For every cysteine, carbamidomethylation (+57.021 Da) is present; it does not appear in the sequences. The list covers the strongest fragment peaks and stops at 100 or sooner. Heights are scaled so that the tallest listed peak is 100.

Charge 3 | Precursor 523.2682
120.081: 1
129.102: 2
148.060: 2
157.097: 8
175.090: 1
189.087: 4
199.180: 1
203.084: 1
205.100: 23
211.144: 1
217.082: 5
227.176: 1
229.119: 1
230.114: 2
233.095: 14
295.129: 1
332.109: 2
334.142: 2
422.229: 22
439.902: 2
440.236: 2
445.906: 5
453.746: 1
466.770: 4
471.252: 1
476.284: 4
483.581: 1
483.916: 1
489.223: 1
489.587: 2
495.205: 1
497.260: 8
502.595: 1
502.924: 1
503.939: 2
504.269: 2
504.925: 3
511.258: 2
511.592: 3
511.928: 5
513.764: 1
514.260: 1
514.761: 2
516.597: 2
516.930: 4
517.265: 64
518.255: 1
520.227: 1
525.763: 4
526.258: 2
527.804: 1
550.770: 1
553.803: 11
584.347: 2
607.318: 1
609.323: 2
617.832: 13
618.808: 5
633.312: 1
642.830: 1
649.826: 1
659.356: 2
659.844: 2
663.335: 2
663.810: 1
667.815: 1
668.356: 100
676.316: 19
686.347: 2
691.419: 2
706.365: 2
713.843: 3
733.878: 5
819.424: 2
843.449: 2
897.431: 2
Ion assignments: y8^2 at 453.75, y9^2 at 497.26, y10^2 at 553.80, y11^2 at 617.83, y12^2 at 668.36, y12^3 at 445.91, y13^2 at 733.88, y13^3 at 489.59, b2 at 233.10, b3 at 334.14, y1-18 at 129.10, y11-17^2 at 609.32, y12-18^2 at 659.36, y12-17^2 at 659.84, a2 at 205.10, precursor-18^3 at 517.27, internal-ST at 189.09, internal-TQ at 230.11
Top hit: TMTQLSSTLARCAK - 0.90
Calculated mass: 1566.7858 Da | Share of listed intensity explained: 62% | Order not fixed by the main ion series: S7-K14

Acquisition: Sample details: run type: standard. Fragmentation method: HCD. No biological sample was used; the peptides were synthesised.